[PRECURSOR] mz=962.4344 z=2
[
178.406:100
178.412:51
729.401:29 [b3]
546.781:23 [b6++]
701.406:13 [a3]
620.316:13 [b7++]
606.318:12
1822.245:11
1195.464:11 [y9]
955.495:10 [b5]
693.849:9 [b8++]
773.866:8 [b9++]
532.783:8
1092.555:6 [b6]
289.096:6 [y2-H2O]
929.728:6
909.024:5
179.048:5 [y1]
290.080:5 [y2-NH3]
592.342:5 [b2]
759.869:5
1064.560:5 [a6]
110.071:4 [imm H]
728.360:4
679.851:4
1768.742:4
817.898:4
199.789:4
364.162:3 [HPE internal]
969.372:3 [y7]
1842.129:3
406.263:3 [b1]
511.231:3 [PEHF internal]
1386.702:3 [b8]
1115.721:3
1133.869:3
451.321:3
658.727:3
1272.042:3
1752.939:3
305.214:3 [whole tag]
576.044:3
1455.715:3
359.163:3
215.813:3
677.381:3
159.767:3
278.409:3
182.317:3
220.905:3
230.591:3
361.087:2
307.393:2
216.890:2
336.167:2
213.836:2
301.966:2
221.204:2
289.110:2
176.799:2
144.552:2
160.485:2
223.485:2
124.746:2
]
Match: (tmtpro)-TWHPEHFFC(cam)AQC(cam)
Confidence: 99%
PTMs: a TMTpro tag on the N-terminus, carbamidomethylation on C9 and carbamidomethylation on C12 | Theoretical neutral mass: 1922.8517 Da | Precursor error: +1.3 ppm | Matched intensity: 37% | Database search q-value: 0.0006 | Organism: Homo sapiens

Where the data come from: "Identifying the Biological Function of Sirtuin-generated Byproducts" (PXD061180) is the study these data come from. Organism(s): Homo sapiens. The peptides result from digestion with trypsin. The measurements used Orbitrap Fusion Lumos as the mass spectrometer and HCD for fragmentation.